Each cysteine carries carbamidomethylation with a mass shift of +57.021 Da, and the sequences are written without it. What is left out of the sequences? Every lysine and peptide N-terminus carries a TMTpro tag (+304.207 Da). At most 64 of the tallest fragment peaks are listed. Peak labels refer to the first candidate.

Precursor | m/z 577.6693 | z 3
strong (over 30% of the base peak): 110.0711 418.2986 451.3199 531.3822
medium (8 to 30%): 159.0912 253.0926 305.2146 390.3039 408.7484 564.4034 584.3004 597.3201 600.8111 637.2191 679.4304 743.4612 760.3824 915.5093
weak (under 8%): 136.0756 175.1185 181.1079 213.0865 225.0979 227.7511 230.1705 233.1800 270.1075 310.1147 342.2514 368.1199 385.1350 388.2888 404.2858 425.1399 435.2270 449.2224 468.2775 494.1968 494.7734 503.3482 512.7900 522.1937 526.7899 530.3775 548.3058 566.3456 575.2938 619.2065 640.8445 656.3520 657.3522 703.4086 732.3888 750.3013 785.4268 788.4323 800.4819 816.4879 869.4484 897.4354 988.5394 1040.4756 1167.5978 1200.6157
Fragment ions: 451.3199 -> y1 +K, 564.4034 -> y2 +L, 679.4304 -> y3 +D, 816.4879 -> y4 +H, 408.7484 -> y4++, 988.5394 -> y6 +GD, 494.7734 -> y6++, 1200.6157 -> y8 +PD, 600.8111 -> y8++, 657.3522 -> y9++ +L, 418.2986 -> b1 +I, 531.3822 -> b2 +L, 743.4612 -> b4 +PD, 800.4819 -> b5 +G, 915.5093 -> b6 +D, 526.7899 -> b7++ +H, 1167.5978 -> b8 +D, 584.3004 -> b8++, 640.8445 -> b9++ +L, 575.2938 -> b8-H2O++, 390.3039 -> a1, 213.0865 -> internal PD, 225.0979 -> internal DH-CO, 253.0926 -> internal DH, 270.1075 -> internal PDG, 310.1147 -> internal GDH, 368.1199 -> internal DHD, 385.1350 -> internal PDGD, 425.1399 -> internal DGDH, 522.1937 -> internal PDGDH, 637.2191 -> internal PDGDHD, 110.0711 -> Imm-H, 305.2146 -> cleaved tag
First choice: ILPDGDHDLK
Estimated probability: 99%
Modifications: only the fixed ones | Formula: C65[13C]14H129N15[15N]4O23 | Explained intensity: 76% | Bond coverage: 8 of 9 | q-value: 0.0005 | Precursor neutral mass: 1729.986 Da | Peptide ends: one end was not made by the enzyme | Residues the ladder does not order: P3-D4

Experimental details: Derived from Homo sapiens. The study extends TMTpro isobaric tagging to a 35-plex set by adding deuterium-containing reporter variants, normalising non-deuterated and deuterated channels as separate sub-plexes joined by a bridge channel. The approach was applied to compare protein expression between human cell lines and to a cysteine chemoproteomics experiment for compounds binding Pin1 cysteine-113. The sample: material: cells. The sample was digested using trypsin. Spectra were acquired by HCD fragmentation.